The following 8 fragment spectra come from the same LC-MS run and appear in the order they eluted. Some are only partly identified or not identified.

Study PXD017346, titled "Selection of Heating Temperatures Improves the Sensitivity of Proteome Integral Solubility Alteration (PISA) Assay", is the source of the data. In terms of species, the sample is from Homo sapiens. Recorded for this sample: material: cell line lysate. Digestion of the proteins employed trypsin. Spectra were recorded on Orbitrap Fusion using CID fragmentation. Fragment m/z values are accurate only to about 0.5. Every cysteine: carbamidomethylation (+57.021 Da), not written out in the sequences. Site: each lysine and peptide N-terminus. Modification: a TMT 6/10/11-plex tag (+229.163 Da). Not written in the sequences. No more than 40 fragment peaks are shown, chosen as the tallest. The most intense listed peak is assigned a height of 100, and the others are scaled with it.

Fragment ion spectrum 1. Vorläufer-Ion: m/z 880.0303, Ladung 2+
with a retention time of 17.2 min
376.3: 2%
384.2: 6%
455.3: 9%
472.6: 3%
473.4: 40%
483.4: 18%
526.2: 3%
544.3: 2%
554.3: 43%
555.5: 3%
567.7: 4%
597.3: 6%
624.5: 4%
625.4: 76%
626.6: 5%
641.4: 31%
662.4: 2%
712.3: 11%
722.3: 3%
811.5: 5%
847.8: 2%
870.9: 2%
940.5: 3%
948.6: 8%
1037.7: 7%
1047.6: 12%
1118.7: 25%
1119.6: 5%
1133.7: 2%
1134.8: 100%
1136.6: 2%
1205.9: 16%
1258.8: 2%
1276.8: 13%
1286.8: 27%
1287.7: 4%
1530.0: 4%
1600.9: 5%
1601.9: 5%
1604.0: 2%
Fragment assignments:
y1	376.3
b2	384.2
a3 or y2-18	455.3
y2	473.4
b3	483.4
y3	544.3
b4	554.3
b4 M+1	555.5
a5	597.3
y4-17	624.5
b5	625.4
b5 M+1	626.6
y4	641.4
y5	712.3
y6	811.5
y7	940.5
b8	948.6
y8	1037.7
b9	1047.6
b10	1118.7
b10 M+1	1119.6
y9	1134.8
y10	1205.9
y11	1276.8
b12	1286.8
b12 M+1	1287.7
Rank 1: PGVAAPPEVAPAPK (0.99)

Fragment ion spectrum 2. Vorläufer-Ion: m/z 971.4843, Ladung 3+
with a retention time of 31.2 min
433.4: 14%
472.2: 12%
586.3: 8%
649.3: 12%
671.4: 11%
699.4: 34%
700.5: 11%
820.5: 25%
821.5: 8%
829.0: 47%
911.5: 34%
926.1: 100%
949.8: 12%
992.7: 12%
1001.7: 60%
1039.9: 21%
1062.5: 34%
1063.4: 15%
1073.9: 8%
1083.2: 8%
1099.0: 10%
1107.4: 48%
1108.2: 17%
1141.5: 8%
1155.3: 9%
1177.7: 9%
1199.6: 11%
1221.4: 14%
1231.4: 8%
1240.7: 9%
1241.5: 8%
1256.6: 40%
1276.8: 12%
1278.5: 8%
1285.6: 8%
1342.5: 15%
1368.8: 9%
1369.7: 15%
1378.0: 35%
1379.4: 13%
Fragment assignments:
y2	433.4
b2	472.2
b3	586.3
y4	649.3
a4	671.4
b4	699.4
y13^2	829.0
b6	911.5
b14^2	926.1
y16-18^2	992.7
y16^2	1001.7
b16^2	1039.9
y8	1062.5
y8 M+1	1063.4
b17^2	1083.2
y18^2	1107.4
b8	1141.5
y9	1199.6
y20^2	1221.4
b20^2	1240.7
b9	1256.6
y21-18^2	1276.8
y21^2	1285.6
Rank 1: LENLPDTEDQETVDINSVSEGK, carrying a sodium ion in place of a proton (+21.982 Da) at an undetermined site (0.90)

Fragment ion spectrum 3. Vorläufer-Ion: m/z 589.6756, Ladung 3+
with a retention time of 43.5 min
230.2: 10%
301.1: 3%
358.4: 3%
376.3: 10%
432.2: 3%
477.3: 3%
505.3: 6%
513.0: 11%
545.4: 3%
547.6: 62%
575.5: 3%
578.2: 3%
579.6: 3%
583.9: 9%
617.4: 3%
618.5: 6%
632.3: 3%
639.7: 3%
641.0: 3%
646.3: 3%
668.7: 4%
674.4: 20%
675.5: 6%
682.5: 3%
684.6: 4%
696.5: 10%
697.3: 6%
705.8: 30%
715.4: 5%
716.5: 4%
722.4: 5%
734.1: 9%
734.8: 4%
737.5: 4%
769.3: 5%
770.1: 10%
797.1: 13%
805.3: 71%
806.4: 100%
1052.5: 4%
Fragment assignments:
b1	301.1
y1	376.3
b2	432.2
b7^2	477.3
y2	505.3
b3	545.4
b9^2	575.5
p-18^3	583.9
y3	618.5
b11^2	696.5
y4	715.4
y11^2	734.1
b8	1052.5
Rank 1: AMLESIGVPLEK with a sodium ion in place of a proton (+21.982 Da) (unlocalised) (0.90)

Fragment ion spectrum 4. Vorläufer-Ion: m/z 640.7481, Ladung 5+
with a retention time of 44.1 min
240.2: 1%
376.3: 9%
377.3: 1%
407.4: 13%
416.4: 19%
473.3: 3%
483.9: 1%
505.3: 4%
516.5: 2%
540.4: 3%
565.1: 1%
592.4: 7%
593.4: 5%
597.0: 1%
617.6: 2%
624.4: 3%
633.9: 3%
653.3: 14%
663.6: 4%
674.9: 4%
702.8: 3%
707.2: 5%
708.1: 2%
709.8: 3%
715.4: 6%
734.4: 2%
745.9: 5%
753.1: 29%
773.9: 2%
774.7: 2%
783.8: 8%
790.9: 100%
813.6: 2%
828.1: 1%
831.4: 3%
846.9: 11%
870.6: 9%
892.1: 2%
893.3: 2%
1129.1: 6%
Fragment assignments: nothing assigned
Rank 1: no peptide assigned

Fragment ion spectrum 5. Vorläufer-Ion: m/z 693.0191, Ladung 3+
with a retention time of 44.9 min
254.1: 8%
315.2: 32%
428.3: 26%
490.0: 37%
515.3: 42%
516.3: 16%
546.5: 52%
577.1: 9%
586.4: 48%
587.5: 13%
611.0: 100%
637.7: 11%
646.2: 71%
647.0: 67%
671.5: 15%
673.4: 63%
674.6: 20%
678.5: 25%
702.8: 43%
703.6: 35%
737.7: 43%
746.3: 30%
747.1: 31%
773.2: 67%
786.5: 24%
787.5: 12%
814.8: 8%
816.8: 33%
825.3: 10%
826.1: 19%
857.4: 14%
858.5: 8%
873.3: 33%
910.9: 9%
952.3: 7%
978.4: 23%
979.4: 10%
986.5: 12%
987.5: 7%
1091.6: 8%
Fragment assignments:
y3	315.2
y4	428.3
y5	515.3
y5 M+1	516.3
b8^2	546.5
y6	586.4
y6 M+1	587.5
b9^2	611.0
b10^2	646.2
y7	673.4
b11^2	702.8
b12^2	746.3
b13-18^2	773.2
y8	786.5
y8 M+1	787.5
b14^2	825.3
y9	857.4
y9 M+1	858.5
b16^2	910.9
b17^2	952.3
b7	978.4
b7 M+1	979.4
y10	986.5
y10 M+1	987.5
b8	1091.6
Rank 1: DTMSDQALEALSASLGT(-h2o)R (0.80); else DTMSDQALEALSAS(-h2o)LGTR (0.05); else anything else (0.15)

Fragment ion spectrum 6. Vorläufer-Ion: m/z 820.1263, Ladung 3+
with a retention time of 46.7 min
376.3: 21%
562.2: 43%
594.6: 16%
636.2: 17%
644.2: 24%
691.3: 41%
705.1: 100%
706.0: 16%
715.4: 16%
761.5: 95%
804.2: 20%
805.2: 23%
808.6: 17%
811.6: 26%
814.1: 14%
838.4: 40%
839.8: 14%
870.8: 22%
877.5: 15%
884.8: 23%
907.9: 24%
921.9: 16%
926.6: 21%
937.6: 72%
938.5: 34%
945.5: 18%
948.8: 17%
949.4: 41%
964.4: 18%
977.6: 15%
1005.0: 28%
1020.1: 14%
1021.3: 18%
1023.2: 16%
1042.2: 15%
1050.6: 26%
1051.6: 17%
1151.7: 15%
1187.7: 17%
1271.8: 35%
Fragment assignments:
y1	376.3
y3	562.2
y8^2	594.6
b10^2	636.2
y4	691.3
b11^2	705.1
b12^2	761.5
y12-18^2	805.2
y5	838.4
b14^2	884.8
y14^2	907.9
y6	937.6
y6 M+1	938.5
b7	945.5
b15^2	949.4
b16^2	977.6
b17^2	1042.2
y7	1050.6
y7 M+1	1051.6
y8	1187.7
b10	1271.8
Rank 1: VEAN(deam)STLLNVHIVFEGEK (0.95)

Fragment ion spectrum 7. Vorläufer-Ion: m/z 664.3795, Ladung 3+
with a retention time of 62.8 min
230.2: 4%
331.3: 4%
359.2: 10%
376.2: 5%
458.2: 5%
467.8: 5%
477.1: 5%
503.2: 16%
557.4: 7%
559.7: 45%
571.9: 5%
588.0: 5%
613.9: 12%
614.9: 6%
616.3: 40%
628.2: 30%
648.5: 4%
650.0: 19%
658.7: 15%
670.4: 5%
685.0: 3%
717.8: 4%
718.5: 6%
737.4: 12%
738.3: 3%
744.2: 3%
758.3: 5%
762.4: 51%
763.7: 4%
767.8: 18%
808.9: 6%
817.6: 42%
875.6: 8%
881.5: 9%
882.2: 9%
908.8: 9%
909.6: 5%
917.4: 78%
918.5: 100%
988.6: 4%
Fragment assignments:
a1	331.3
b1	359.2
y1	376.2
b2	458.2
b3	557.4
y8^2	559.7
y9^2	588.0
b10^2	628.2
p-18^3	658.7
b4	670.4
y11^2	717.8
y4	737.4
y4 M+1	738.3
y12^2	767.8
Rank 1: EVVIFGAASELFTK with a sodium ion in place of a proton (+21.982 Da) (unlocalised) (0.90)

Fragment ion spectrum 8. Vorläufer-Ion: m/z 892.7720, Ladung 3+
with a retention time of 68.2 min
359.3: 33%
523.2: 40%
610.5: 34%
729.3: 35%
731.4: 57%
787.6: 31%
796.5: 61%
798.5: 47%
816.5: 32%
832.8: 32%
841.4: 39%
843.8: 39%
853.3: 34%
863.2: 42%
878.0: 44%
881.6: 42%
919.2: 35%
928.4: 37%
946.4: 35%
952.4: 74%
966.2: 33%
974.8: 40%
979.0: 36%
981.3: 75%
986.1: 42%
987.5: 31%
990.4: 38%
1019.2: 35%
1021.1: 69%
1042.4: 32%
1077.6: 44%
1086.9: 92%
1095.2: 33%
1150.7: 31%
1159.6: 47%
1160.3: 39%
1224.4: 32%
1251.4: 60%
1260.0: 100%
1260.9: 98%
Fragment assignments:
b1	359.3
y10^2 or b10-18^2	731.4
y12^2	853.3
b12^2	863.2
b13^2	928.4
y6	952.4
y14^2	974.8
b15^2	1021.1
b16^2	1077.6
y17^2	1159.6
Rank 1: ELQENQDEIENMMNAIFK with a sodium ion in place of a proton (+21.982 Da) (unlocalised) (0.40); else anything else (0.60)